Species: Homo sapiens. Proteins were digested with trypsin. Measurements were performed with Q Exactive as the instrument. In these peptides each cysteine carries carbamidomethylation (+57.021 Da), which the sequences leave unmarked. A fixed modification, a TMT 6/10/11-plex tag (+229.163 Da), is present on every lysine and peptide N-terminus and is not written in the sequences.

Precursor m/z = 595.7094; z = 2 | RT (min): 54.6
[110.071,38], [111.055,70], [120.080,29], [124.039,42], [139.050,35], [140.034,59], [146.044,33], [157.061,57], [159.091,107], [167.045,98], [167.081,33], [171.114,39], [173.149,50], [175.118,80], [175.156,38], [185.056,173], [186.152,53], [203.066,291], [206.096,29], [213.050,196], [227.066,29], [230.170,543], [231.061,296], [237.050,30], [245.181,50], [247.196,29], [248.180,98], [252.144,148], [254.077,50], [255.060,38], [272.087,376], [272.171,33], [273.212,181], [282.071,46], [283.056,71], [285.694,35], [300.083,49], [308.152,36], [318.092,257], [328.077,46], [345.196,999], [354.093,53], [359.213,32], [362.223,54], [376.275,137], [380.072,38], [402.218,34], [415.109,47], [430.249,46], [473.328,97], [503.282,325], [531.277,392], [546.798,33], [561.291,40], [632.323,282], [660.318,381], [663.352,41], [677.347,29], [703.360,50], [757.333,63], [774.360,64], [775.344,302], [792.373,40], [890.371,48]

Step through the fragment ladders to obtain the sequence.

The precursor appears at m/z 595.7094 with charge 2+; its neutral mass is 1189.404 Da.

b series read N-terminus first; origin at a proton (1.007):
b1 345.196: +344.189 = D with the terminal +229.16
b2 531.277: +186.081 = W
b3 660.318: +129.041 = E
b4 775.344: +115.026 = D
b5 890.371: +115.027 = D
Remainder from the last b ion to MH+ minus water: 282.03 = a gap of unknown composition

These singly charged ions give only part of the sequence: DWEDD[282.03].

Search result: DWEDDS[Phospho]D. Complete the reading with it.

The gap of 282.03 is S[Phospho]D, calculated 282.025.
Peptide mass: 1189.402 Da (calculated).

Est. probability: 0.95
Matched peaks: 345.20: b1 | 230.17: intact tag | 531.28: b2 | 660.32: b3 | 503.28: a2 | 775.34: b4 | 231.06: internal DD | 203.07: y2-H3PO4 | 632.32: a3 | 318.09: y3-H3PO4 | 159.09: imm(W) | 757.33: b4-H2O | 890.37: b5